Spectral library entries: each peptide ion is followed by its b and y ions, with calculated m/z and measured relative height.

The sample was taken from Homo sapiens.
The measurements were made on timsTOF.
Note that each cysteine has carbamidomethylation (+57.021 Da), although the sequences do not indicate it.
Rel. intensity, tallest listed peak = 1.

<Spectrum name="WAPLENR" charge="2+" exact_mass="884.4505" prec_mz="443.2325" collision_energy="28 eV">
<mzs>289.162 418.204 531.289 628.341 699.378 711.346</mzs>
<intensities>0.358 0.257 1.000 0.658 0.945 0.296</intensities>
<assignment>"y2" "y3" "y4" "y5" "y6" "b6"</assignment>
</Spectrum>

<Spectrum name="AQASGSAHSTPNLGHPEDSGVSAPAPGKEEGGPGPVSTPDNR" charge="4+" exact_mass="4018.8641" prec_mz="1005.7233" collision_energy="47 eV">
<mzs>271.140 548.773 602.289 689.321 847.411 951.422 1000.956 1010.490 1039.517 1044.473 1079.991 1282.602 1302.612 1411.645</mzs>
<intensities>0.575 1.000 0.436 0.277 0.702 0.638 0.755 0.819 0.521 0.542 0.862 0.511 0.585 0.511</intensities>
<assignment>"b3" "y11^2" "y5" "y6" "y17^2" "b20^2" "b21^2" "y21^2" "y10" "b22^2" "b23^2" "y13" "y27^2" "y14"</assignment>
</Spectrum>

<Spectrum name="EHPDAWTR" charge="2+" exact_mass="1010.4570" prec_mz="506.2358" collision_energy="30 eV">
<mzs>267.109 276.167 364.162 462.246 479.188 533.283 550.226 648.310 736.305 745.363 837.353 882.422</mzs>
<intensities>0.142 0.035 0.028 0.036 0.022 0.276 0.034 0.146 0.014 1.000 0.021 0.019</intensities>
<assignment>"b2" "y2" "b3" "y3" "b4" "y4" "b5" "y5" "b6" "y6" "b7" "y7"</assignment>
</Spectrum>

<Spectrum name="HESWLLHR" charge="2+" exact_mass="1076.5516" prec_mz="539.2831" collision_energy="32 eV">
<mzs>267.109 312.178 425.262 538.346 540.220 653.304 724.425 766.388 811.457 903.447 940.500</mzs>
<intensities>0.254 0.338 0.388 0.265 0.242 0.119 0.315 0.185 1.000 0.142 0.715</intensities>
<assignment>"b2" "y2" "y3" "y4" "b4" "b5" "y5" "b6" "y6" "b7" "y7"</assignment>
</Spectrum>

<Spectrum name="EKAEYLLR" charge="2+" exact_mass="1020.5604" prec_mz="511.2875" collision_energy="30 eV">
<mzs>329.182 401.287 564.350 621.288 693.393 734.372 764.430 892.525</mzs>
<intensities>0.286 0.244 0.249 0.088 0.618 0.064 1.000 0.149</intensities>
<assignment>"b3" "y3" "y4" "b5" "y5" "b6" "y6" "y7"</assignment>
</Spectrum>

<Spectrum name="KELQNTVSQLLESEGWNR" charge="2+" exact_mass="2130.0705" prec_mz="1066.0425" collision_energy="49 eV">
<mzs>371.229 499.287 532.263 613.330 714.378 748.337 813.446 877.380 900.479 990.464 1028.537 1318.639 1518.755</mzs>
<intensities>0.926 1.000 0.642 0.580 0.506 0.716 0.790 0.568 0.741 0.864 0.271 0.235 0.296</intensities>
<assignment>"b3" "b4" "y4" "b5" "b6" "y6" "b7" "y7" "b8" "y8" "b9" "y11" "y13"</assignment>
</Spectrum>

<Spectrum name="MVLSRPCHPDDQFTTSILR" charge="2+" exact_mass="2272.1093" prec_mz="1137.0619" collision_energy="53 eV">
<mzs>587.333 837.483 965.541 981.476 1193.555</mzs>
<intensities>1.000 0.837 0.184 0.388 0.245</intensities>
<assignment>"b5" "y7" "y8" "b8" "b10"</assignment>
</Spectrum>

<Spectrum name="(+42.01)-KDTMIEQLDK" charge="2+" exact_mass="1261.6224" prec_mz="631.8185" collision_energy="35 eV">
<mzs>286.140 631.312 632.325 760.355 876.450 977.497 1001.497</mzs>
<intensities>0.659 0.290 0.329 0.274 0.584 1.000 0.227</intensities>
<assignment>"b2" "b5" "y5" "b6" "y7" "y8" "b8"</assignment>
</Spectrum>